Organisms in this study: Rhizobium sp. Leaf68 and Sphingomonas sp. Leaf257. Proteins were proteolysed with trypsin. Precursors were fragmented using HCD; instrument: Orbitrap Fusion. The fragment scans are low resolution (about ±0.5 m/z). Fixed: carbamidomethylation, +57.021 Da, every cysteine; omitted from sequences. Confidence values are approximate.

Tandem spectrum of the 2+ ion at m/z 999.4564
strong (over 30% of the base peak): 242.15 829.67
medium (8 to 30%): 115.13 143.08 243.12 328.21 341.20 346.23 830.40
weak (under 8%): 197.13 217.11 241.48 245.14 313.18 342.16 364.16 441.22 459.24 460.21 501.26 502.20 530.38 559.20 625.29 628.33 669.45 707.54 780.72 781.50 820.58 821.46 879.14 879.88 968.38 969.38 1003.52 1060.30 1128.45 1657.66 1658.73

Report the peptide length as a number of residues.
17 residues in total.

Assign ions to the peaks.
364.16 is y3 +CGK | 501.26 is y4 +H | 968.38 is y8 | 1128.45 is y9 +C | 707.54 is y12++ +TIA | 1657.66 is y14 +PF | 829.67 is y14++ | 879.14 is y15++ +V | 143.08 is b1 +[Carbamyl]-V | 242.15 is b2 +V | 341.20 is b3 +V | 346.23 is y3-H2O | 669.45 is b6-NH3 | 781.50 is b7-H2O | 115.13 is a1 | 313.18 is a3 | 969.38 is y8 M+1 | 1658.73 is y14 M+1

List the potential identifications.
{"[Carbamyl]-VVVPFTIACGSCYHCGK": "85%", "anything else": "15%"}

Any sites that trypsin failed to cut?
None.

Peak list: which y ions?
y3, y4, y8, y9, y12, y14 and y15.